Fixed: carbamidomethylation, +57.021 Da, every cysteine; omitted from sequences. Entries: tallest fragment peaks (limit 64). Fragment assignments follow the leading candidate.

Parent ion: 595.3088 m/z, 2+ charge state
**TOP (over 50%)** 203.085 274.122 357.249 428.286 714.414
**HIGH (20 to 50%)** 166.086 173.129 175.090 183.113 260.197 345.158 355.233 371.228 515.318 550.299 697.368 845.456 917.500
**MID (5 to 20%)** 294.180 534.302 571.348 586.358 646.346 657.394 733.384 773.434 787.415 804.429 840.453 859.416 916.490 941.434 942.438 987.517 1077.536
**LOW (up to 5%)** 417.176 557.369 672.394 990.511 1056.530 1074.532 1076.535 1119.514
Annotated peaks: 260.197 -> y2 +LK, 428.286 -> y4 +PA, 515.318 -> y5 +S, 586.358 -> y6 +A, 657.394 -> y7 +A, 714.414 -> y8 +G, 845.456 -> y9 +M, 916.490 -> y10 +A, 203.085 -> b2 +MA, 274.122 -> b3 +A, 345.158 -> b4 +A, 175.090 -> a2
Candidate peptides: {"MAAAMGAASPALK": "very strong"}
Mods: none
Chemical formula: C50H88N14O15S2
Monoisotopic mass: 1188.5995 Da
Precursor error: +3.0 ppm
Share of listed intensity explained: 49%
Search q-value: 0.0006
Precursor neutral mass: 1188.603 Da
Order taken from the database: M1-A2, P10-A11, L12-K13

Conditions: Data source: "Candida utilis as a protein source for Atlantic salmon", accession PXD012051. Species: Salmo salar. Sample conditions: material: blood plasma. Digestion enzyme: trypsin. Tandem mass spectra were obtained on Q Exactive.